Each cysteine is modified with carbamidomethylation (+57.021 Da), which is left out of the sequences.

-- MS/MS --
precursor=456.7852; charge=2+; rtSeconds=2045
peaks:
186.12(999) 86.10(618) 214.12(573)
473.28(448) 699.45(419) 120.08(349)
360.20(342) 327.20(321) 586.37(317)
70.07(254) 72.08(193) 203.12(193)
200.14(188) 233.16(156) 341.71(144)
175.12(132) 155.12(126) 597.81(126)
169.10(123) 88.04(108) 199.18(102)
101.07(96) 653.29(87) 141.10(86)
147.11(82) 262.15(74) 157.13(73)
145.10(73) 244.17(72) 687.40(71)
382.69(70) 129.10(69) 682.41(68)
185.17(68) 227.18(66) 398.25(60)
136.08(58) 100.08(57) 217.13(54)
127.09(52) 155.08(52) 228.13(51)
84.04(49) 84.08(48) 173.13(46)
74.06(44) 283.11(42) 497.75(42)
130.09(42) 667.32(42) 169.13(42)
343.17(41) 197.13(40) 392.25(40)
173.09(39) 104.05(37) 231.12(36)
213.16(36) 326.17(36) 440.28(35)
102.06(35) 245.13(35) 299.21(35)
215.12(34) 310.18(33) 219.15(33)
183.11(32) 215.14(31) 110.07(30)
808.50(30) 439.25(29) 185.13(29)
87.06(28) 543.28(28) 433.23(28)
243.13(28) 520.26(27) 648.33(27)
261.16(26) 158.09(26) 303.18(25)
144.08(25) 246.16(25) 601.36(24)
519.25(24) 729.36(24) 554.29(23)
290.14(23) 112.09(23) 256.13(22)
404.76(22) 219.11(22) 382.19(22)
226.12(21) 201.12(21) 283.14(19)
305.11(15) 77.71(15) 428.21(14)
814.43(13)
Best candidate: NVLILGAGR, probability 99%
Modifications: none | Precursor error: +0.7 ppm | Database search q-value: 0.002 | Species: Psylliodes chrysocephalus | Measured neutral mass: 911.556 Da | Stretches of unproven order: N1-V2, A7-G8
Peak assignments:
- 72.08: immonium V
- 86.10: immonium L/I
- 87.06: a1
- 112.09: immonium R-NH3
- 158.09: y1-NH3
- 175.12: y1
- 185.17: int(VL-CO)
- 186.12: a2
- 199.18: int(LI-CO)
- 213.16: int(VL)
- 214.12: b2
- 227.18: int(LI)
- 299.21: a3
- 303.18: y3
- 310.18: b3-NH3
- 327.20: b3
- 360.20: y4
- 440.28: b4
- 473.28: y5
- 586.37: y6
- 699.45: y7

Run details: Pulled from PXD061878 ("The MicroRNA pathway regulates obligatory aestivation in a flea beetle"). The sample material stems from Psylliodes chrysocephalus. Sample details: material: whole body, adult females (pool of 4). Proteins were digested with trypsin. The peptide ions were fragmented by HCD; the mass spectrometer was Q Exactive.